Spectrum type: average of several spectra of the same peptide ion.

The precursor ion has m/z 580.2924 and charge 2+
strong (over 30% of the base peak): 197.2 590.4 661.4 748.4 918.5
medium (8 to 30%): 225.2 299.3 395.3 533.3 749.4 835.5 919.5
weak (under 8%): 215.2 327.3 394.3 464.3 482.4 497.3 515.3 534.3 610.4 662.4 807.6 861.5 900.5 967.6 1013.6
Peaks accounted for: 225.2 = b2-17, 299.3 = b3, 394.3 = b4-18, 395.3 = b4-17, 482.4 = b5-17, 515.3 = y4-18, 533.3 = y4, 534.3 = y4 isotope, 590.4 = y5, 610.4 = b7-17, 661.4 = y6, 662.4 = y6 isotope, 748.4 = y7, 749.4 = y7 isotope, 835.5 = b9-18, 861.5 = y8, 900.5 = y9-18, 918.5 = y9, 919.5 = y9 isotope
Call: QIGISAGPEC(cam)K - almost certain, 99%
Modifications: carbamidomethylation on C10; Formula: C48H82N14O17S; Bond coverage: 6 of 10; Order not fixed by the main ion series: Q1-I2, P8-K11

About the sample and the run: Organism of origin: Zea mays. MS2 fragmentation method: HCD. Fragments were measured at unit resolution, so match them within 0.5 m/z.